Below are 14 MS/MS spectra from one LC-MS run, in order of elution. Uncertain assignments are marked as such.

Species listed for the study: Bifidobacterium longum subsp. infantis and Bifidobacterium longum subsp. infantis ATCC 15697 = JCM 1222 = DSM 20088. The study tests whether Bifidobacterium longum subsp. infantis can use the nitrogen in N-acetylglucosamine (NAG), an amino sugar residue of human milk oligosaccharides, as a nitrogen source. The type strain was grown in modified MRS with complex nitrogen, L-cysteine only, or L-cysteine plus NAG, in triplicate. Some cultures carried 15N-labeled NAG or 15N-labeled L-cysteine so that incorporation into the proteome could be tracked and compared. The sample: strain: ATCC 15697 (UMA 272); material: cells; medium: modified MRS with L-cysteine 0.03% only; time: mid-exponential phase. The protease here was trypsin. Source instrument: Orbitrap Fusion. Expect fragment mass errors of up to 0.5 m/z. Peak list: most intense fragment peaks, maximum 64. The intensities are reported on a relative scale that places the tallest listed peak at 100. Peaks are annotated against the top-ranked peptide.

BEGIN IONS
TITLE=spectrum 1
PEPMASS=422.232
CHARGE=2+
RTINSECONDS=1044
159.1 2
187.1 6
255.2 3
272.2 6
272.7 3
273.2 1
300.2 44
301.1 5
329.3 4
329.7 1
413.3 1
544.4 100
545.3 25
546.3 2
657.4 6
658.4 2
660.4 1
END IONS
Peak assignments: y6 544.4; b3 300.2; y6 iso1 545.3; b2 187.1; y7 657.4; a3 272.2; y7²⁺ 329.3; y6²⁺ 272.7; y7 iso1 658.4; a2 159.1
Best hit: DAIPGGSVK, 0.70
Observed mass: 842.449 Da

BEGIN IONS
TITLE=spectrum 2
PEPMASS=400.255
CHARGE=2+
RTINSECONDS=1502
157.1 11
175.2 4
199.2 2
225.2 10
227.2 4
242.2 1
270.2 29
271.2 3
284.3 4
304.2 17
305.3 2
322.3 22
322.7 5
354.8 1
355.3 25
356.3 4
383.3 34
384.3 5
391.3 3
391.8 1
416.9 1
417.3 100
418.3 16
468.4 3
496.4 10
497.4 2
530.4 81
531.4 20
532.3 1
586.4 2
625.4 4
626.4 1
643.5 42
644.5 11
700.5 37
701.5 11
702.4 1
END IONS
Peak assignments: y3 417.3; y4 530.4; y5 643.5; y6 700.5; b4 383.3; b3 270.2; a4 355.3; y5²⁺ 322.3; y4 iso1 531.4; y2 304.2; y3 iso1 418.3; y6 iso1 701.5; y5 iso1 644.5; b2 157.1; b5 496.4; b4 iso1 384.3; y1 175.2; p-H2O²⁺ 391.3; a5 468.4; b5 iso1 497.4; a3 242.2
Best hit: VGLILER, 0.90
Elemental formula: C36H66N10O10; Calculated monoisotopic mass: 798.4963 Da; Explained intensity: 91%; Protein's organism: Bifidobacterium longum; Observed mass: 798.495 Da

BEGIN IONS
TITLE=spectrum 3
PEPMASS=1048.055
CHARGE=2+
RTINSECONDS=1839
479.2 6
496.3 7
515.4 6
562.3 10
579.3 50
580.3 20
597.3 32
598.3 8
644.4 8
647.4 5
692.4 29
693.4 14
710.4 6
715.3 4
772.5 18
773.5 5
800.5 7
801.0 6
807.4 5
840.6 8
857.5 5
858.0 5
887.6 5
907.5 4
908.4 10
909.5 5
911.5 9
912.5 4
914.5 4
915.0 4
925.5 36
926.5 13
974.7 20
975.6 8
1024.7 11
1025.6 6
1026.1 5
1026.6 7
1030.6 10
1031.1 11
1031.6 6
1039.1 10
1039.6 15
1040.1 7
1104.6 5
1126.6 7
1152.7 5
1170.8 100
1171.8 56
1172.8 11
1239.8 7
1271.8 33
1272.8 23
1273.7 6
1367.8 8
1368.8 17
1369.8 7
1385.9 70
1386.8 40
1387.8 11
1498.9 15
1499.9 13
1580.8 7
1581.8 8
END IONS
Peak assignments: y11 1170.8; y13 1385.9; y11 iso1 1171.8; b6-H2O 579.3; y13 iso1 1386.8; b9 925.5; y12 1271.8; b6 597.3; b7-H2O 692.4; y12 iso1 1272.8; y9 974.7; y7 772.5; y13-NH3 1368.8; y14 1498.9; y14 iso1 1499.9; b9 iso1 926.5; p-H2O²⁺ 1039.1; b9-NH3 908.4; y6 644.4; y9 iso1 975.6; b6 iso1 598.3; y13-H2O 1367.8; y13-NH3 iso1 1369.8; y15²⁺ 800.5; b15 1580.8; b5 496.3; b7 710.4; b5-NH3 479.2; y5 515.4; b9-NH3 iso1 909.5; y8 887.6; b8-NH3 807.4; y7 iso1 773.5; y16²⁺ 857.5; b11-NH3 1104.6; y11-H2O 1152.7; y17²⁺ 914.5; b9-H2O 907.5
Best hit: [Gln->pyro-Glu]-QGVNNTINTPVSDKELAALK, 0.99
Elemental formula: C90H151N25O32; Calculated monoisotopic mass: 2094.0957 Da; Explained intensity: 76%; Protein's organism: Bifidobacterium longum; Observed mass: 2094.095 Da

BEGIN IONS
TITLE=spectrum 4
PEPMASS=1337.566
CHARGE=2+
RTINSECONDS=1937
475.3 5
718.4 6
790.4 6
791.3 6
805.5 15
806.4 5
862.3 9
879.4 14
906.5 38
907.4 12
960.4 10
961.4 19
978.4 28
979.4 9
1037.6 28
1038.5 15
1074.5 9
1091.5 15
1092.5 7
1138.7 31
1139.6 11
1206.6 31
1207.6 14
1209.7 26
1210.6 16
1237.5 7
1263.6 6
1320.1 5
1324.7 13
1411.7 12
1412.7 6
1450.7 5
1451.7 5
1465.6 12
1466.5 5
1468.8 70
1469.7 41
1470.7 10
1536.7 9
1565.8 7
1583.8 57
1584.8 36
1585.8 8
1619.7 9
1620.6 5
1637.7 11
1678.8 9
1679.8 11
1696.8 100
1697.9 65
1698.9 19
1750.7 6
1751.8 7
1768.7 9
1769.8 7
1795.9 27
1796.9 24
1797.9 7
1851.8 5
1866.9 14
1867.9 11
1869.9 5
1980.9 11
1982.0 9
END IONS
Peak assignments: y17 1696.8; y15 1468.8; y17 iso1 1697.9; y16 1583.8; y15 iso1 1469.7; y9 906.5; y16 iso1 1584.8; b12 1206.6; y11 1138.7; b10 978.4; y10 1037.6; y18 1795.9; y12 1209.7; y18 iso1 1796.9; b10-NH3 961.4; y12 iso1 1210.6; b11 1091.5; y8 805.5; y10 iso1 1038.5; b12 iso1 1207.6; y19 1866.9; b9 879.4; y13 1324.7; b15 1465.6; y9 iso1 907.4; y14 1411.7; y20 1980.9; b17 1637.7; y11 iso1 1139.6; y19 iso1 1867.9; y17-NH3 1679.8; b10-H2O 960.4; y17-H2O 1678.8; b17-H2O 1619.7; b16 1536.7; y20 iso1 1982.0; b11-NH3 1074.5; b18 1768.7; b9-NH3 862.3; b10 iso1 979.4; b11 iso1 1092.5; b18 iso1 1769.8; y25²⁺ 1237.5; y16-H2O 1565.8; b18-H2O 1750.7; y14 iso1 1412.7; b13 1263.6; b8-NH3 791.3; y7 718.4; b8-H2O 790.4; b19 1869.9; b19-H2O 1851.8; y5 475.3; y15-H2O 1450.7; y8 iso1 806.4; b15 iso1 1466.5
Best hit: AEASDC[+45.9877]ANAVLDGSDATMTSNETAVGK, 0.90
Protein's organism: Bifidobacterium longum; Observed mass: 2673.117 Da

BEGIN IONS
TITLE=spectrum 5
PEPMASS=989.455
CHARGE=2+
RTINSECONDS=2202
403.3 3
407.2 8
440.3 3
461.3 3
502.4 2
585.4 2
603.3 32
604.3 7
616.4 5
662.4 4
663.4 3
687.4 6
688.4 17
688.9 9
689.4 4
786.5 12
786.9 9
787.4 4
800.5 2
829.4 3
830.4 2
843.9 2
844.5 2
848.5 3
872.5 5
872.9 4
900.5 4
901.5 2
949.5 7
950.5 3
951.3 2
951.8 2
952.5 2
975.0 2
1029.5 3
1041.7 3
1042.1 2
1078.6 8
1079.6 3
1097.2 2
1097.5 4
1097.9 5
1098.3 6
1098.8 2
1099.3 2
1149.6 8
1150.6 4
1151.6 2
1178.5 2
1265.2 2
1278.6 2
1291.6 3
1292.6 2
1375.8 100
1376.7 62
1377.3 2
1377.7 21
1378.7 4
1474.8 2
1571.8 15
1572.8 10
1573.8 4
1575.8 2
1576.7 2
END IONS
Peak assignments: y12 1375.8; y12 iso1 1376.7; b6 603.3; y12²⁺ 688.4; y14 1571.8; y14²⁺ 786.5; y14 iso1 1572.8; y10 1149.6; y9 1078.6; b4 407.2; y8 949.5; b6 iso1 604.3; y6 687.4; y5 616.4; b9 900.5; y10 iso1 1150.6; b8 829.4; y8 iso1 950.5; y3 403.3; y9 iso1 1079.6; b12 1291.6; b10 1029.5; y13 1474.8; b6-H2O 585.4; y7 800.5; b15 1575.8; b15 iso1 1576.7; b8 iso1 830.4; b12 iso1 1292.6; b9 iso1 901.5; y4 502.4; b11 1178.5
Best hit: YAGDPVPEAEC[+45.9877]LANVVER, 0.90
Protein's organism: Bifidobacterium longum; Observed mass: 1976.895 Da

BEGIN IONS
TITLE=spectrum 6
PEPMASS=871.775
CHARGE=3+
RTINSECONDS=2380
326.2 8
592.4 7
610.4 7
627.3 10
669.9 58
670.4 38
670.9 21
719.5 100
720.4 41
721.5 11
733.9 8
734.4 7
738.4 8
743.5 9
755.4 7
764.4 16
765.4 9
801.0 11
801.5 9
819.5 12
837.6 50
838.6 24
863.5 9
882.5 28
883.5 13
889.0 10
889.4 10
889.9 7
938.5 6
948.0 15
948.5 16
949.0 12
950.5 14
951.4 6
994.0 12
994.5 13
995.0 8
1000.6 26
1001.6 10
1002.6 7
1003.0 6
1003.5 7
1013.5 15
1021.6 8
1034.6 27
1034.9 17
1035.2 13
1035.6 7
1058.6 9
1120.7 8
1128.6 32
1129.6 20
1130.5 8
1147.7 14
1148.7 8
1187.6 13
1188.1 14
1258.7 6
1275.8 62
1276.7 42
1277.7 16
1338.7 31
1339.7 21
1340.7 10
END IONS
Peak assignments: y7 719.5; b13 1275.8; y12²⁺ 669.9; b10 837.6; b13 iso1 1276.7; y7 iso1 720.4; y10 1128.6; y12 1338.7; y8 882.5; b11 1000.6; b10 iso1 838.6; y12 iso1 1339.7; y10 iso1 1129.6; b18²⁺ 948.0; y9 1013.5; b12 1147.7; y8 iso1 883.5; b10-H2O 819.5; b16²⁺ 801.0; y15²⁺ 889.0; b11 iso1 1001.6; b15²⁺ 743.5; b12 iso1 1148.7; y13²⁺ 733.9; b9 738.4; b7-H2O 592.4; b7 610.4; b13-NH3 1258.7; y16²⁺ 938.5
Best hit: AAGPLTVGAVYFQPIDMYPASM[Oxidation]GLK, 0.90
Elemental formula: C120H185N27O34S2; Calculated monoisotopic mass: 2612.3019 Da; Explained intensity: 63%; Protein's organism: Bifidobacterium longum; Observed mass: 2612.303 Da

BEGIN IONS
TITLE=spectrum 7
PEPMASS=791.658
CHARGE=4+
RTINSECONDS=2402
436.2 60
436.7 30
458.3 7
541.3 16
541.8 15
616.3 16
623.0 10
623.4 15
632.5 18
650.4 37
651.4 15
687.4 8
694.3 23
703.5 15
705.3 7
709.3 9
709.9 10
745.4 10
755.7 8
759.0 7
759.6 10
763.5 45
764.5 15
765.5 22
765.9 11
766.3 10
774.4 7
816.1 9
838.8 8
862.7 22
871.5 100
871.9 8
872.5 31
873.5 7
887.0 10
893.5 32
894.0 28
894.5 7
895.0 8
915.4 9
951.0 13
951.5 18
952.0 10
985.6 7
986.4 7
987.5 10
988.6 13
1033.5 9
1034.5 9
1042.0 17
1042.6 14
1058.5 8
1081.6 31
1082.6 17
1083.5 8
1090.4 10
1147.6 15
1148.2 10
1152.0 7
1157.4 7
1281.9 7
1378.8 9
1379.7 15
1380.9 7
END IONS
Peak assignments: y8 871.5; y8²⁺ 436.2; b8 763.5; b7 650.4; y16²⁺ 893.5; y10 1081.6; b9 862.7; b7-H2O 632.5; b20²⁺ 1042.0; y10 iso1 1082.6; y6 703.5; b8 iso1 764.5; b7 iso1 651.4; y17²⁺ 951.0; y11²⁺ 623.0; b18-H2O²⁺ 887.0; y19-H2O²⁺ 1034.5; b14 1378.8; y12²⁺ 687.4; y7 774.4; y21²⁺ 1152.0
Best hit: LGIPVVAIVDTNADPDTVEYPIPANDDAIR, 0.90
Elemental formula: C140H223N35O48; Calculated monoisotopic mass: 3162.6085 Da; Explained intensity: 49%; Protein's organism: Bifidobacterium longum; Observed mass: 3162.603 Da

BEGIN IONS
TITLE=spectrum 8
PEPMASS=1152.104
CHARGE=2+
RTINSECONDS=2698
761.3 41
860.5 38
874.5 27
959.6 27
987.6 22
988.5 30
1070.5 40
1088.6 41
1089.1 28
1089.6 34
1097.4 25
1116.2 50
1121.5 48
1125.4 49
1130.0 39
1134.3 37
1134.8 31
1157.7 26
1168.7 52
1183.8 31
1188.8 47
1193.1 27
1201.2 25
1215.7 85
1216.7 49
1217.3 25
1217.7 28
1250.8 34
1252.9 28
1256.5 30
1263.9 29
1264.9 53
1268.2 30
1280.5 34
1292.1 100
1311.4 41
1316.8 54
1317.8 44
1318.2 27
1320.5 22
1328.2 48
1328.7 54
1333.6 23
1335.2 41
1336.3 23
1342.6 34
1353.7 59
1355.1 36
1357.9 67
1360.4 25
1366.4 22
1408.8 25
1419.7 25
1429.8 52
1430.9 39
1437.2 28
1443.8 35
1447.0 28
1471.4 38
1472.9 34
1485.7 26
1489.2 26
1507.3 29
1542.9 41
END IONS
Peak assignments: y12 1215.7; y13 1316.8; y14 1429.8; y13 iso1 1317.8; b10 1088.6; b7 761.3; y15 or b15 1542.9; y14 iso1 1430.9; y8 860.5; b14 1443.8; b8 874.5; y9 959.6; b9 987.6
Best hit: AMLQDMAILTGAQVVSDELGLK, 0.90
Elemental formula: C99H171N25O33S2; Calculated monoisotopic mass: 2302.1913 Da; Explained intensity: 23%; Protein's organism: Bifidobacterium longum; Observed mass: 2302.193 Da

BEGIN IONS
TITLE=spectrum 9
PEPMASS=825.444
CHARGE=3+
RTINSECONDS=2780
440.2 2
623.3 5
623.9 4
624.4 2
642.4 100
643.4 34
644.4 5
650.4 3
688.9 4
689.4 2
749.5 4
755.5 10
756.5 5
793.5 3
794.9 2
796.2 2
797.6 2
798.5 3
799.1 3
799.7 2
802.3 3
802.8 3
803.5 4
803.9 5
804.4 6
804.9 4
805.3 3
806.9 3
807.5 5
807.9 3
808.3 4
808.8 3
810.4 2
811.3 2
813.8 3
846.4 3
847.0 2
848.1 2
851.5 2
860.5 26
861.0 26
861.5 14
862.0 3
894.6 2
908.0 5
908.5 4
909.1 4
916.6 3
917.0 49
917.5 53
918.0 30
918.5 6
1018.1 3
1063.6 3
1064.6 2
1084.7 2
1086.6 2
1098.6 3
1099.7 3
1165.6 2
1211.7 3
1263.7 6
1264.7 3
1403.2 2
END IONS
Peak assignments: y5 642.4; b18²⁺ 917.0; y5 iso1 643.4; b17²⁺ 860.5; y6 755.5; b13 1263.7; y6 iso1 756.5; b7 749.5; b14²⁺ 688.9; b11 1063.6; y10 1211.7; b6 650.4; b13 iso1 1264.7; y9 1098.6; y19²⁺ 1018.1; b21²⁺ 1086.6; b11 iso1 1064.6; b4 440.2
Best hit: QPDVPIVGDAATVLDDLIPEIQR, 0.90
Elemental formula: C109H180N28O37; Calculated monoisotopic mass: 2473.3064 Da; Explained intensity: 50%; Protein's organism: Bifidobacterium longum; Observed mass: 2473.310 Da

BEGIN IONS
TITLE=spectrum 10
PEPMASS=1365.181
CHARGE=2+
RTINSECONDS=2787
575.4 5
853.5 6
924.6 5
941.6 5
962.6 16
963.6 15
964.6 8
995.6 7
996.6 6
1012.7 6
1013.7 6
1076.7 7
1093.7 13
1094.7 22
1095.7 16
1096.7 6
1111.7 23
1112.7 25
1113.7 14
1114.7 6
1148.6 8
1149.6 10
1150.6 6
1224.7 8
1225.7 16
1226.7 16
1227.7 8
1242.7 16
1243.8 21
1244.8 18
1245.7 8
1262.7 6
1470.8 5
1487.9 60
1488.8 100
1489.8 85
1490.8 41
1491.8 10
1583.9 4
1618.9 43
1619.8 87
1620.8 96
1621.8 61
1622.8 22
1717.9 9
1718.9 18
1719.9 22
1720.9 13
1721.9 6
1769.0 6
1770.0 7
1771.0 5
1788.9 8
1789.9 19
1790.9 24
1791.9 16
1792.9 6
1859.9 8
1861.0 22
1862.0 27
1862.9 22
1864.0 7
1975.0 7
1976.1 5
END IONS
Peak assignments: y15 1487.9; y16 1618.9; b13 1111.7; b13-NH3 1094.7; y13-H2O 1243.8; y13-H2O iso1 1244.8; b14-NH3 1225.7; b13-NH3 iso1 1095.7; y11 962.6; b14 1242.7; b14-NH3 iso1 1226.7; b13-H2O 1093.7; y17 1717.9; y18 1788.9; y19 1859.9; b14-H2O 1224.7; y12 1148.6; b12-NH3 995.6; y21-H2O²⁺ 1013.7; b10-NH3 853.5; b12 1012.7; b12-NH3 iso1 996.6; y15-NH3 1470.8; b11-NH3 924.6; b11 941.6; y6 575.4
Best hit: GASGSVLNAIAAVMPELWGGSADLGGSNK, 0.90
Elemental formula: C117H189N33O40S; Calculated monoisotopic mass: 2728.3490 Da; Explained intensity: 30%; Protein's organism: Bifidobacterium longum; Observed mass: 2728.347 Da

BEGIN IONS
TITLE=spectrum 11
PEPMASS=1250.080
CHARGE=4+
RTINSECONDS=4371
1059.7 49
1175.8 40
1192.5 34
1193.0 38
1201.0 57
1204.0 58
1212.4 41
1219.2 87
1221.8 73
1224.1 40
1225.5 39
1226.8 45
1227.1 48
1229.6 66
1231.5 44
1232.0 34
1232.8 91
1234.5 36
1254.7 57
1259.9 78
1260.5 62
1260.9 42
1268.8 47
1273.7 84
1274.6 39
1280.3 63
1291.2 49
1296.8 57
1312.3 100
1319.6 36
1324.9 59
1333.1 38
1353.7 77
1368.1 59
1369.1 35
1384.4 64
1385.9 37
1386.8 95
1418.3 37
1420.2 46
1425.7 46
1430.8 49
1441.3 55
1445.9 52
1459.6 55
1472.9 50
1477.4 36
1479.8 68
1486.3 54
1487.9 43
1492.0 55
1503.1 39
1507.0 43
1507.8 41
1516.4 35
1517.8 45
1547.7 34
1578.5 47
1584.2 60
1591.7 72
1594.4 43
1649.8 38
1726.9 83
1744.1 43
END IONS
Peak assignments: none made
Best hit: unassigned
Observed mass: 4996.291 Da

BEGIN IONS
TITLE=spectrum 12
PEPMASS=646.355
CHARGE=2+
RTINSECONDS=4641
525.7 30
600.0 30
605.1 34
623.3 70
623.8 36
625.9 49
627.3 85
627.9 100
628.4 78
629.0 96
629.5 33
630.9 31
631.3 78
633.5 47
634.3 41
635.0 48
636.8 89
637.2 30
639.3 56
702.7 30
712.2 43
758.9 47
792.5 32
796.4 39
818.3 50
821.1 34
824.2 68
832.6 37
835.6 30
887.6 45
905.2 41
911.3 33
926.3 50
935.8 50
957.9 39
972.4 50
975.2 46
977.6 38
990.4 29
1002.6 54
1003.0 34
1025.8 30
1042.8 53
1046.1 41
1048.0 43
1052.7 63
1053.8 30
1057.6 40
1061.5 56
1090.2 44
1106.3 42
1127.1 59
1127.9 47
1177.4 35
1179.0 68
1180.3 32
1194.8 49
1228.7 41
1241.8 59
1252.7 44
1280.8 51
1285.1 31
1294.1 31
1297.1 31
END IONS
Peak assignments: none made
Best hit: unassigned
Observed mass: 1290.695 Da

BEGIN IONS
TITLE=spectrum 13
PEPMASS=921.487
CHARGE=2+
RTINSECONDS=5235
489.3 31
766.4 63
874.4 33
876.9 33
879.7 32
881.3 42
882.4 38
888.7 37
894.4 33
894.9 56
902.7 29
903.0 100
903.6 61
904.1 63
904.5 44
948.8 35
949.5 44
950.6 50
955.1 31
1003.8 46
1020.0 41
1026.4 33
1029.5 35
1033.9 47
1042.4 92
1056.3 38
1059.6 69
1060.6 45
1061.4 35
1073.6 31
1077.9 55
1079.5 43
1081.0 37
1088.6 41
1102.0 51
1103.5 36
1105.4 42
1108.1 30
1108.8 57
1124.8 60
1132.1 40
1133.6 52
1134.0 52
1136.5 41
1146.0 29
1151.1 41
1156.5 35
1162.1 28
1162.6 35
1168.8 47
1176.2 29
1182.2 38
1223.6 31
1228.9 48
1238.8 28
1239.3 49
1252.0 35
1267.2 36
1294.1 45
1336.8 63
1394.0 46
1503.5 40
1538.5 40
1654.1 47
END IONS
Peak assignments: none made
Best hit: unassigned
Observed mass: 1840.959 Da

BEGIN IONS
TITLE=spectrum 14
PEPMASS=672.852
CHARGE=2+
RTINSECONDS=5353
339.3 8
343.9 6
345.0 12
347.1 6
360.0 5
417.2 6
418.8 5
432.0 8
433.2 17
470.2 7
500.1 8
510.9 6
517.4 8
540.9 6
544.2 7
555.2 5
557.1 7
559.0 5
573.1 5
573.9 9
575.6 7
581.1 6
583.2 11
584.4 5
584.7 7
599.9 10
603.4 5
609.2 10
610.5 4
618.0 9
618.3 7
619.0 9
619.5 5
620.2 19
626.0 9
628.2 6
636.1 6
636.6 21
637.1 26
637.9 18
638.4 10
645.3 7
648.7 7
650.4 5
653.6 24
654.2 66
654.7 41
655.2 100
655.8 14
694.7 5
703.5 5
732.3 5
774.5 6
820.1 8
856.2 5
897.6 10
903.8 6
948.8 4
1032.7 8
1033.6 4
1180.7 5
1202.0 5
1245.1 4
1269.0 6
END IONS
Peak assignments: none made
Best hit: unidentified
Observed mass: 1343.689 Da